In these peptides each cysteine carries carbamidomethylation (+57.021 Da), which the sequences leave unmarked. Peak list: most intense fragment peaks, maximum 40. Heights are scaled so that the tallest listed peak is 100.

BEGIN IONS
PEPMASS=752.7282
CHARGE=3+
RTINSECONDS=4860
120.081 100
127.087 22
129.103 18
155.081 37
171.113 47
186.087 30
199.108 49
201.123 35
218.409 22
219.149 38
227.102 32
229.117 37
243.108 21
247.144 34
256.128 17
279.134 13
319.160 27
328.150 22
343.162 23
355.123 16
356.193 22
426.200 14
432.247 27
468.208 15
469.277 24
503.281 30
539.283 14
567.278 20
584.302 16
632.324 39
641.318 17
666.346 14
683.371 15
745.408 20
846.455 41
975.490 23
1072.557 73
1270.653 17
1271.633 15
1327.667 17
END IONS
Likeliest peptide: VENAGIVFVGPTPETIEALGDK
Est. probability: 99%
Calculated mass: 2255.1685 Da
Bond coverage: 14 of 21
Order not shown by the fragments: V1-E2, A4-I6, F8-V9, P11-T12, G20-K22
Fragment assignments: 120.081 [imm(F)] | 1072.557 [y10] | 199.108 [PT internal] | 171.113 [GI internal] | 846.455 [y8] | 632.324 [y6] | 219.149 [VF-CO internal] | 229.117 [b2] | 155.081 [GP internal] | 201.123 [a2] | 247.144 [VF internal] | 227.102 [PE internal] | 503.281 [y5] | 186.087 [NA internal] | 319.160 [y3] | 432.247 [y4] | 343.162 [b3] | 975.490 [y9] | 127.087 [GP-CO internal] | 328.150 [TPE internal] | 356.193 [NAGI internal] | 243.108 [NAG internal] | 745.408 [y7] | 567.278 [b6-NH3] | 129.103 [y1-H2O] | 256.128 [GPT internal] | 1270.653 [y12] | 1327.667 [y13] | 584.302 [b6] | 683.371 [b7] | 666.346 [b7-NH3]

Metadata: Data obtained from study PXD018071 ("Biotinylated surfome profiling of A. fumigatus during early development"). Sample from Aspergillus fumigatus CEA10. Recorded for this sample: strain: CEA10; extract: SDS buffer extract. The protease here was trypsin. MS used: Q Exactive HF.